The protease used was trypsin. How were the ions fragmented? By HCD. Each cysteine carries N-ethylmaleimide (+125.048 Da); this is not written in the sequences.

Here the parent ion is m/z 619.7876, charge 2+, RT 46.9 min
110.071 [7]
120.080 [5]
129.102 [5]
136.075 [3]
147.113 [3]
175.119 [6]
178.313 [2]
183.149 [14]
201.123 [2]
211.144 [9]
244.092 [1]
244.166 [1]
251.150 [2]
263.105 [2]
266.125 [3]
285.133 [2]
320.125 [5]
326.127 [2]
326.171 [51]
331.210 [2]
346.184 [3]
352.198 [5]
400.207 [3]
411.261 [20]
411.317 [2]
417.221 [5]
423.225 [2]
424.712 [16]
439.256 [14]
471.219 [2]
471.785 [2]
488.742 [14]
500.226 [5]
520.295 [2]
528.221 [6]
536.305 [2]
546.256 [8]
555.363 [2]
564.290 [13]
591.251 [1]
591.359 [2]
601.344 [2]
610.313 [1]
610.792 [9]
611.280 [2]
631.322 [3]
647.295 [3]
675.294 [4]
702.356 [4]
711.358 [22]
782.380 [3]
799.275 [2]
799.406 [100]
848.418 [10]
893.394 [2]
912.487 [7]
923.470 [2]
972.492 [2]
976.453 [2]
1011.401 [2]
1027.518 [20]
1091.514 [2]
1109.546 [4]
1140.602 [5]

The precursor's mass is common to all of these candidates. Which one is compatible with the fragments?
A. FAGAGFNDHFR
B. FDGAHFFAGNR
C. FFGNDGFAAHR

Option B. The number of matched b and y ions is 3 for A, 15 for B and 3 for C.

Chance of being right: 99%
Ion assignments:
110.071 imm. H
120.080 imm. F
175.119 y1
244.092 int(DGA)
263.105 b2
266.125 int(GAH)
320.125 b3
346.184 y3
417.221 y4
424.712 y7²⁺
488.742 y9²⁺
500.226 a5
528.221 b5
546.256 y10²⁺
564.290 y5
611.280 precursor-NH3²⁺
647.295 a6
675.294 b6
711.358 y6
848.418 y7
893.394 b8
1091.514 y10